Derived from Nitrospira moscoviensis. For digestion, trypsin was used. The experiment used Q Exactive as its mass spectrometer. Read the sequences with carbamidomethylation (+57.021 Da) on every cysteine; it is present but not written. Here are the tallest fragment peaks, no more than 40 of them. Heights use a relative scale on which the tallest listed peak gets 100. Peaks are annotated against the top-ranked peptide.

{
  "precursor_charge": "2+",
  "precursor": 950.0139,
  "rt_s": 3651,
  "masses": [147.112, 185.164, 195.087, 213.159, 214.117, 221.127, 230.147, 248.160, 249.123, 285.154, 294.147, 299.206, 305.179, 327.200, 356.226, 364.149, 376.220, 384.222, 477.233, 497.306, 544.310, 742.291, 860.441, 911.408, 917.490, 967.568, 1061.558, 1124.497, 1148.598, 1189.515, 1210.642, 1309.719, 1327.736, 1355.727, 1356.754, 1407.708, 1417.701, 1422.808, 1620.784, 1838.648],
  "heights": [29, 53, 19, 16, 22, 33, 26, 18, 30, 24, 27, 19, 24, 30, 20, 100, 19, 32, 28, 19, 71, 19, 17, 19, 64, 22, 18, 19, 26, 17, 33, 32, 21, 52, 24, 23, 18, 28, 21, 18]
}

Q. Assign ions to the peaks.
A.
147.112: y1 +K
248.160: y2 +T
305.179: y3 +G
376.220: y4 +A
544.310: y6 +PA
967.568: y10
1210.642: y12 +QD
1309.719: y13 +V
1422.808: y14 +L
249.123: b2 +TF
364.149: b3 +D
477.233: b4 +I
1355.727: b12
230.147: y2-H2O
221.127: a2
1327.736: a12
185.164: internal LV-CO
213.159: internal LV

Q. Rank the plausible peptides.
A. TFDILVQDRPAVPAAGTK
P(correct): 99%
Alternative assignments: none in contention

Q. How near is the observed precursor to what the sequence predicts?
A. The m/z should be 950.0204 in theory, so the error is -6.8 ppm.

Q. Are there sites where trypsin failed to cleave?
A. No site was missed.

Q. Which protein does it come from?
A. Phosphoribosyl-ATP pyrophosphohydrolase (NITMOv2_0416, A0A0K2G8C6), residues 14 to 31.

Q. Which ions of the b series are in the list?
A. b2, b3, b4 and b12.